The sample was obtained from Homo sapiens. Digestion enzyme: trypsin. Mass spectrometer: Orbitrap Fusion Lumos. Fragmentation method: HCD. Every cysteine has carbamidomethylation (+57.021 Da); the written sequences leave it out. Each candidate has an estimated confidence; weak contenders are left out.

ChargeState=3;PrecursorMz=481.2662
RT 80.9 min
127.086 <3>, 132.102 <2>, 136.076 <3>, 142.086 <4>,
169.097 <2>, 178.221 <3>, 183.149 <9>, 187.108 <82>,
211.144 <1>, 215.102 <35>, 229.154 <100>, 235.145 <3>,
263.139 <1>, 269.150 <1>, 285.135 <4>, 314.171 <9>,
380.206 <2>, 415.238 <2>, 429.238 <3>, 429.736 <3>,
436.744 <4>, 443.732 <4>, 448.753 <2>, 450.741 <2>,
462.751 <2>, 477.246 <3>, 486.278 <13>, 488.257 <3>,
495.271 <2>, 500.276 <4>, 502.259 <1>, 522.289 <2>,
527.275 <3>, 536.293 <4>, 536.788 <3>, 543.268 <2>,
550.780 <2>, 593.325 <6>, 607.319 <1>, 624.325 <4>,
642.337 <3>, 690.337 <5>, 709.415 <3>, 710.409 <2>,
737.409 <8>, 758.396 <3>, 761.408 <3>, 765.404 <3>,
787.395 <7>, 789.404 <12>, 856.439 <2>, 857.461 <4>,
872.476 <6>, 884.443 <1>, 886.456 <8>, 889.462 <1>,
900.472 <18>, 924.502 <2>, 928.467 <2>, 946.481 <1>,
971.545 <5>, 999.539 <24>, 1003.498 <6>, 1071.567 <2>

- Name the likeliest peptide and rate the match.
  {"DVVYK(gg)HFPIPL": 0.99}

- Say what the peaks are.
  132.10: y1 | 229.15: y2 | 215.10: b2 | 314.17: b3 | 856.44: b6 | 1003.50: b7 | 502.26: b7^2 | 550.78: b8^2 | 607.32: b9^2 | 211.14: y2-H2O | 187.11: a2 | 235.15: internal VY-CO | 263.14: internal VY | 285.14: internal HF | 380.21: internal K(gg)H | 495.27: internal HFPI | 527.28: internal K(gg)HF | 543.27: internal YK(gg)H | 624.33: internal K(gg)HFP | 642.34: internal VYK(gg)H | 690.34: internal YK(gg)HF | 136.08: Y immonium